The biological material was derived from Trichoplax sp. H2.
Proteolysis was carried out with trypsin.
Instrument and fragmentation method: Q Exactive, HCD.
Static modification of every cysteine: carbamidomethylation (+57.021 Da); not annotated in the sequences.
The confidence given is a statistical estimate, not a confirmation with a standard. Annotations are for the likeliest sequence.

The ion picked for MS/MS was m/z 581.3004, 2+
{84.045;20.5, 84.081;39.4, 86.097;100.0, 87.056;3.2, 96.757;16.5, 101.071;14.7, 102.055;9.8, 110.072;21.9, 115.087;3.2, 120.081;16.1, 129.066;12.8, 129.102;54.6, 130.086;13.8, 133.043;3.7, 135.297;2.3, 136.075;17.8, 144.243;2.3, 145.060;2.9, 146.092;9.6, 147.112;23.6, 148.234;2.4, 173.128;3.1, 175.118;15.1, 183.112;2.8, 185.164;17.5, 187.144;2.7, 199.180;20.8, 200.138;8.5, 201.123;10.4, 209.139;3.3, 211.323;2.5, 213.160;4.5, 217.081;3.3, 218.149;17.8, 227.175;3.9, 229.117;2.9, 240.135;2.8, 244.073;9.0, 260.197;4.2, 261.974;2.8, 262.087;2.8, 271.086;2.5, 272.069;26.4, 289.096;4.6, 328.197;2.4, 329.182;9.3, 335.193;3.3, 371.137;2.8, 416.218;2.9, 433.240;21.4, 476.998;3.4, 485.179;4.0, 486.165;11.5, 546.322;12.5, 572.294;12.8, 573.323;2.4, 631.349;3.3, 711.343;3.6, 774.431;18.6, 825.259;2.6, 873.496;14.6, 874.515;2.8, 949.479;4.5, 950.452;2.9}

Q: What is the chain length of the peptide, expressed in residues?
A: Residue count: 10.

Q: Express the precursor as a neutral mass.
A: The expression (m/z − 1.00728) × 2 evaluates to 1160.586 Da.

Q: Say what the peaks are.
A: 147.112 = y1; 218.149 = y2; 433.240 = y4; 546.322 = y5; 774.431 = y7; 873.496 = y8; 289.096 = b2; 129.102 = y1-H2O; 130.086 = y1-NH3; 200.138 = y2-H2O; 201.123 = y2-NH3; 328.197 = y3-H2O; 329.182 = y3-NH3; 271.086 = b2-H2O; 272.069 = b2-NH3; 371.137 = b3-NH3; 485.179 = b4-H2O; 486.165 = b4-NH3; 711.343 = b6-H2O; 101.071 = a1; 572.294 = precursor-H2O++; 199.180 = int. LL-CO; 227.175 = int. LL; 229.117 = int. DL; 84.045 = immonium Q-NH3; 84.081 = immonium K-NH3; 86.097 = immonium L/I; 133.043 = immonium C(cam)

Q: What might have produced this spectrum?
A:
1. QCVDLLSQAK (high, 99%)

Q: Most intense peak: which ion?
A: The ion immonium L/I gives the peak at m/z 86.097; it corresponds to the immonium ion of leucine or isoleucine.

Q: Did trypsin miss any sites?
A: The peptide contains none.

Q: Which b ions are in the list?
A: b2.

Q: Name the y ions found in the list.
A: y1, y2, y4, y5, y7 and y8.